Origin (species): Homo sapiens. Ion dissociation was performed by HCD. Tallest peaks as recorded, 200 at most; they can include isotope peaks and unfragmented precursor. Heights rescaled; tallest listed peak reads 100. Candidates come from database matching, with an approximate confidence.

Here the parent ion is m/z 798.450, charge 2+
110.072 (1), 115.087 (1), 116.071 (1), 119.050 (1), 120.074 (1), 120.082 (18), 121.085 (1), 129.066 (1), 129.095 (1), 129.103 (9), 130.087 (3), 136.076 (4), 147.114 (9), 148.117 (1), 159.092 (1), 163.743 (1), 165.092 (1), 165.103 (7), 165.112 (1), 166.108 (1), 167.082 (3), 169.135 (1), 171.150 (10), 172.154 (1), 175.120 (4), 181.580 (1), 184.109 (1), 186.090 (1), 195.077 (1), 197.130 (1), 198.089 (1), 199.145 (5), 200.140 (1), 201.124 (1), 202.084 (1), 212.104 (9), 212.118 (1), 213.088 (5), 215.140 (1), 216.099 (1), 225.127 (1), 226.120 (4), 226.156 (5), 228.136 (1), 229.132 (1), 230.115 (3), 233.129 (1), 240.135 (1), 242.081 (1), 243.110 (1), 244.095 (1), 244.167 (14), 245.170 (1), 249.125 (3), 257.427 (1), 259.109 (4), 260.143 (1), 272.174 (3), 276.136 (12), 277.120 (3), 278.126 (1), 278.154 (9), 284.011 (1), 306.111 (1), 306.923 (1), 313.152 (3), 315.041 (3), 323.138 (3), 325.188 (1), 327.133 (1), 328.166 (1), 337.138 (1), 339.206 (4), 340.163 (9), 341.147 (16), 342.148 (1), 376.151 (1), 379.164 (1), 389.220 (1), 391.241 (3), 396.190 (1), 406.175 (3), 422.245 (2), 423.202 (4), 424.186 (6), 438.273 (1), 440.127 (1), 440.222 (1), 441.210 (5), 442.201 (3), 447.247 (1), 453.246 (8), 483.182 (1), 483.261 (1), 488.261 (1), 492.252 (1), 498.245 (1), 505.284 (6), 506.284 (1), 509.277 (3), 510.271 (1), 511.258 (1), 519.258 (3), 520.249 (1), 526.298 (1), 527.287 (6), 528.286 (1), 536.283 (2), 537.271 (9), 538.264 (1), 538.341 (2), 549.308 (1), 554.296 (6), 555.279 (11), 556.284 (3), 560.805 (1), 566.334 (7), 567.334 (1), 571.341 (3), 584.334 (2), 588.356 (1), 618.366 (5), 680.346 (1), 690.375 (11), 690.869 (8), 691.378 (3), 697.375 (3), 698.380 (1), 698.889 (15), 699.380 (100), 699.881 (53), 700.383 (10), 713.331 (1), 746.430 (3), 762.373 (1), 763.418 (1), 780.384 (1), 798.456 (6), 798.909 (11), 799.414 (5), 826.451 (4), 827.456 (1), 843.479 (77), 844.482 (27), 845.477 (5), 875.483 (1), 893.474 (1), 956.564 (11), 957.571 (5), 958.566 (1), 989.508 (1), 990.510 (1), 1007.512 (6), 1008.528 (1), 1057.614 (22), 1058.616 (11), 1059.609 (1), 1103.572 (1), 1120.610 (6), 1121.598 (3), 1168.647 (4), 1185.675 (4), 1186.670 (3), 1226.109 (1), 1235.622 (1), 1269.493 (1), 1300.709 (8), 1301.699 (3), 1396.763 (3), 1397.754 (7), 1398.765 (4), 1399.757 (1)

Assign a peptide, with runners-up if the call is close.
VVPN(+0.98)QTLPQLNIMK (strong, 90%); VVPNQ(+0.98)TLPQLNIMK (very weak, 5%)

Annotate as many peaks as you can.
129.103,y1-H2O
130.087,y1-NH3
147.114,y1
148.117,y1+i
169.135,internal VP-CO
171.150,a2
172.154,a2+i
197.130,internal VP
199.145,b2
200.140,internal LN-CO
212.104,internal QT-H2O
213.088,internal PN(+0.98)
215.140,internal TL
216.099,internal N(+0.98)Q-CO
226.120,internal PQ
228.136,internal LN
230.115,internal QT
244.095,internal N(+0.98)Q
260.143,y2-H2O
278.154,y2
339.206,internal LPQ
341.147,internal PN(+0.98)Q
342.148,internal PN(+0.98)Q+i
391.241,y3
422.245,y7²⁺
453.246,internal PQLN
488.261,y4-NH3
505.284,y4
506.284,y4+i
555.279,internal PN(+0.98)QTL
556.284,internal PN(+0.98)QTL+i
566.334,internal PQLNI
567.334,internal PQLNI+i
584.334,y10-H2O²⁺
618.366,y5
690.375,y12-H2O²⁺
697.375,internal PQLNIM
698.380,internal PQLNIM+i
699.380,y12²⁺
699.881,y12²⁺+i
700.383,y12²⁺+2i
746.430,y6
826.451,y7-NH3
827.456,y7-NH3+i
843.479,y7
844.482,y7+i
956.564,y8
957.571,y8+i
958.566,y8+2i
1057.614,y9
1058.616,y9+i
1168.647,y10-NH3
1185.675,y10
1186.670,y10+i
1300.709,y11
1397.754,y12
1398.765,y12+i
1399.757,y12+2i

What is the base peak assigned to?
m/z 699.380 is identified as y12²⁺, representing the last 12 residues (PNQTLPQLNIMK), charge 2+.